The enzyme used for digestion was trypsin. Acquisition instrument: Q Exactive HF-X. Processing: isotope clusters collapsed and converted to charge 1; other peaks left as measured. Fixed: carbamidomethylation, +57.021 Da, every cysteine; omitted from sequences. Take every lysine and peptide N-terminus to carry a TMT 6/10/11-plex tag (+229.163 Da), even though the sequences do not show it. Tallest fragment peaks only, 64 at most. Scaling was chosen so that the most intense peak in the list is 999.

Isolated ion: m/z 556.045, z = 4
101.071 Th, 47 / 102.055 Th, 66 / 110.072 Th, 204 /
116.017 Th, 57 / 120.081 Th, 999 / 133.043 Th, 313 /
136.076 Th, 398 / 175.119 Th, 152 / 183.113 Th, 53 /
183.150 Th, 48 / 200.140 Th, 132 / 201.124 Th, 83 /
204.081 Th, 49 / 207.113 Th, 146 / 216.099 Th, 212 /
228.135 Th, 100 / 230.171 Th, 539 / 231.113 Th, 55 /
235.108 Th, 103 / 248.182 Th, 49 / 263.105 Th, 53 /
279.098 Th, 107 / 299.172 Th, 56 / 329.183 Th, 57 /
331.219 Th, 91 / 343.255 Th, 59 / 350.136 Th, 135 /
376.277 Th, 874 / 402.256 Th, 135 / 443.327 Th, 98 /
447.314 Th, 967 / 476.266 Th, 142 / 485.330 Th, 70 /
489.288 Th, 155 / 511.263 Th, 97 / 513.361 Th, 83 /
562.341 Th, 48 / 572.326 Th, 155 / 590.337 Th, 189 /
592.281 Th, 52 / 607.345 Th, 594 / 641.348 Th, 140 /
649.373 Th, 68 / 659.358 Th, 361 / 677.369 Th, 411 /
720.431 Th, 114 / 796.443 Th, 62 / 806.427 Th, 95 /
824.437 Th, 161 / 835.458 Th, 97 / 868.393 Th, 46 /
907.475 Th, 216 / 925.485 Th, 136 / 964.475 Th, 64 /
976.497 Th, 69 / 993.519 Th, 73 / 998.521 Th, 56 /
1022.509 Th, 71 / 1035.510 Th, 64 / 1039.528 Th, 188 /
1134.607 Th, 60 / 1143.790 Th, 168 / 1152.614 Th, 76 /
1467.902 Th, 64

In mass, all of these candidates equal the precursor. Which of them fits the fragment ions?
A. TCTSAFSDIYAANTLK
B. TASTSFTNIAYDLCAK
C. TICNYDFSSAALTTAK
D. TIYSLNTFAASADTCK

Result: B, TASTSFTNIAYDLCAK. Match counts for b and y ions: 2 for A, 15 for B, 3 for C and 2 for D.

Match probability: 99%
Explained peaks: F immonium at 120.081, C(cam) immonium at 133.043, Y immonium at 136.076, internal-NI-CO at 200.140, internal-SF-CO at 207.113, internal-TN at 216.099, internal-NI at 228.135, tag ion at 230.171, internal-SF at 235.108, internal-YD at 279.098, internal-NIA at 299.172, internal-TNI at 329.183, b1+ at 331.219, internal-AYD at 350.136, y1+ at 376.277, b2+ at 402.256, y2+ at 447.314, b3+ at 489.288, a4+ at 562.341, b4-H2O+ at 572.326, b4+ at 590.337, y3+ at 607.345, a5+ at 649.373, b5-H2O+ at 659.358, b5+ at 677.369, y4+ at 720.431, a6+ at 796.443, b6-H2O+ at 806.427, b6+ at 824.437, y5+ at 835.458, b7-H2O+ at 907.475, b7+ at 925.485, y6+ at 998.521, b8-NH3+ at 1022.509, b8+ at 1039.528, b9-H2O+ at 1134.607, b9+ at 1152.614